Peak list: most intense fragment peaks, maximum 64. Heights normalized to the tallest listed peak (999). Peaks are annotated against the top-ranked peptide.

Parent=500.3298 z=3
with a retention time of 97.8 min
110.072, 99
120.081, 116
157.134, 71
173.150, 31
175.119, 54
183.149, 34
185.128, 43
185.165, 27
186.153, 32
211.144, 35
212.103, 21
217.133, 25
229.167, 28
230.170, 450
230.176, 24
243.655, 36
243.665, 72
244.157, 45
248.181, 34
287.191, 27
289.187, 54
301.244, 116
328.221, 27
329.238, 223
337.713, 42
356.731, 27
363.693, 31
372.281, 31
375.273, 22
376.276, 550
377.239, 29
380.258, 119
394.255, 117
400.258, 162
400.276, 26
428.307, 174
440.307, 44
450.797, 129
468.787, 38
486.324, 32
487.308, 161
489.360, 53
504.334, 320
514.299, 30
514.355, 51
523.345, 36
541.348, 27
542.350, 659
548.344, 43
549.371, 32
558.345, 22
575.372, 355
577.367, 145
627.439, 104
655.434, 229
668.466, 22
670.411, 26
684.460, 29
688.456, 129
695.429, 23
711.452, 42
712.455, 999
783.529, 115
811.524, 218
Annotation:
  376.276 y1
  504.334 y2
  575.372 y3
  688.456 y4
  329.238 b1
  428.307 b2
  542.350 b3
  655.434 b4
  712.455 b5
  811.524 b6
  486.324 y2-H2O
  487.308 y2-NH3
  244.157 y2-NH3^2+
  558.345 y3-NH3
  577.367 y9-NH3^2+
  695.429 b5-NH3
  301.244 a1
  514.355 a3
  627.439 a4
  684.460 a5
  783.529 a6
  157.134 internal LA-CO
  185.128 internal LA
  230.170 intact tag
Candidates, best first:
  (+229.16)-VVNLGVLAQK(+229.16) (confidence 99%)
Modified residues: a TMT 6/10/11-plex tag on the N-terminus and a TMT 6/10/11-plex tag on K10
Monoisotopic mass: 1497.9648 Da
Precursor mass error: +1.8 ppm
Share of listed intensity explained: 73%
Bonds covered: 9 of 9
Measured neutral mass: 1497.968 Da
Order taken from the database: none

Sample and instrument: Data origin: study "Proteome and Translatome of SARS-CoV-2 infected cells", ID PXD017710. Source species: Homo sapiens. Experimental condition: run type: fraction series; material: cells; fraction: 8. Digestion was done with trypsin. Instrument: Q Exactive HF (fragmentation by HCD).